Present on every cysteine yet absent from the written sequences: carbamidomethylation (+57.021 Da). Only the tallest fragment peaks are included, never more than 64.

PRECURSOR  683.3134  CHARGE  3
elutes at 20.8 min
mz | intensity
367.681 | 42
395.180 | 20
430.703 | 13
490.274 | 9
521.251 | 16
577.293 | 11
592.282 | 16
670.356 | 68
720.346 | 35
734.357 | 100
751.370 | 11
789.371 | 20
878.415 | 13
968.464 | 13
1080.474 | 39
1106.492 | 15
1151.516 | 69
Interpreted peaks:
y6: 734.357
y6^2: 367.681
y8: 968.464
b4: 521.251
b5: 592.282
b6: 720.346
b8: 878.415
b10: 1080.474
b11: 1151.516
y6-CH4SO: 670.356
b7-H2O: 789.371
b8-H2O^2: 430.703
Assignment: RSYNAQSASDAYPM(ox)DISR (very likely, 90%)
Modifications: oxidation on M14
Molecular formula: C84H130N26O32S
Mass error: +5.8 ppm
Observed mass: 2046.918 Da

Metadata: Sample organism: Arabidopsis thaliana. Recorded for this sample: material: rosette leaf, StrepTactin affinity eluate. Protease: trypsin. MS used: Q Exactive.